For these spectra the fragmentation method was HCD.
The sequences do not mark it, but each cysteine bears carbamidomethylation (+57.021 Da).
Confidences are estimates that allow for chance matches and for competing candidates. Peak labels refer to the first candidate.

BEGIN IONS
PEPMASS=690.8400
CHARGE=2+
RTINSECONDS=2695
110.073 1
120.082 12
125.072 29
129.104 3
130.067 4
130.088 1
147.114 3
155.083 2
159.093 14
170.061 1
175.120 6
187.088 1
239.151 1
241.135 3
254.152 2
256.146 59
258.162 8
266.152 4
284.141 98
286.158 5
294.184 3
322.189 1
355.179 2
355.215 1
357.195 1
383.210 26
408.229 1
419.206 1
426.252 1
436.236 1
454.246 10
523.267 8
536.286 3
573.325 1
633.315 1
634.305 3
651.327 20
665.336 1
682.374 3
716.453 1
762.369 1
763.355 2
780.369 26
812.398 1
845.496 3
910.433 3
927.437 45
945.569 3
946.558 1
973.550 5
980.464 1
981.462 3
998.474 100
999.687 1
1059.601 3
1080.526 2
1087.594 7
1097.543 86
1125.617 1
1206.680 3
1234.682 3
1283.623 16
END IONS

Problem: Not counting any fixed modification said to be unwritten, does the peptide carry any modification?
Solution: None.

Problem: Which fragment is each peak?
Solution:
- 120.082: immonium F
- 159.093: immonium W
- 175.120: y1+
- 256.146: a2+
- 258.162: WV-CO internal
- 284.141: b2+
- 286.158: WV internal
- 322.189: y2+
- 355.215: a3+
- 357.195: WVA internal
- 383.210: b3+
- 419.206: y3-NH3+
- 426.252: a4+
- 436.236: y3+
- 454.246: b4+
- 523.267: y4+
- 633.315: y5-H2O+
- 651.327: y5+
- 780.369: y6+
- 927.437: y7+
- 980.464: y8-H2O+
- 998.474: y8+
- 1080.526: y9-NH3+
- 1097.543: y9+
- 1283.623: y10+

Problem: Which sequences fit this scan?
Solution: PWVAFEQSNFR - confident

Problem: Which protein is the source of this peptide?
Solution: Beta-crystallin B1 (CRYBB1, P53674), residues 100 to 110.

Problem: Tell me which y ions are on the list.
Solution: y1, y2, y3, y4, y5, y6, y7, y8, y9 and y10.

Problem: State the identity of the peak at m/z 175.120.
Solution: The ion y1+ accounts for m/z 175.120: the last residue (R), charge 1+.

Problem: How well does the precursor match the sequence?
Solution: Against the calculated m/z of 690.8384, the error is +2.3 ppm.